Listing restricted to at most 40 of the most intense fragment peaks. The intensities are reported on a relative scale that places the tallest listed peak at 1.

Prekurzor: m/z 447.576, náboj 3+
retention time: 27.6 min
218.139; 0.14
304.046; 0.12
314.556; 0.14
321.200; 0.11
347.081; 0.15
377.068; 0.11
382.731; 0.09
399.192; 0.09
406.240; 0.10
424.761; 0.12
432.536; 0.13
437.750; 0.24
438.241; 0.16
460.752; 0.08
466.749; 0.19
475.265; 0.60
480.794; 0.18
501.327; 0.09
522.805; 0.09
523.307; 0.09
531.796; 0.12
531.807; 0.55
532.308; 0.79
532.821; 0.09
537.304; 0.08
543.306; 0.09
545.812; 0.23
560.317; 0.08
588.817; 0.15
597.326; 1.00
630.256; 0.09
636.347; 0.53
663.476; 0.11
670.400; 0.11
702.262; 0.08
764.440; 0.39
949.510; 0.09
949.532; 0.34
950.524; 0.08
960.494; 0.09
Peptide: FMLGQKGRLSFG (highly likely)
Modified residues: none
Calculated mass: 1339.7071 Da
Matched intensity: 54%
Backbone bonds with an ion: 5 of 11
Taxon: Mus musculus
Neutral mass: 1339.706 Da
Order taken from the database: G4-Q5, G7-G12
Peaks accounted for: y11^2 (597.326), y9^2 (475.265), y10^2 (531.807), y6 (636.347), y7 (764.440), y9 (949.532), y8-H2O^2 (437.750), y9-NH3^2 (466.749), y8-NH3^2 (438.241), y11-NH3^2 (588.817), y10-H2O^2 13C (523.307), y7^2 (382.731), y10-H2O^2 (522.805)

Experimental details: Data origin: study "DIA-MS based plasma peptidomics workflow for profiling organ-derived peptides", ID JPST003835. The sample analysed here came from Mus musculus. The peptides under study were measured in the absence of a protease digestion step. Source instrument: timsTOF HT.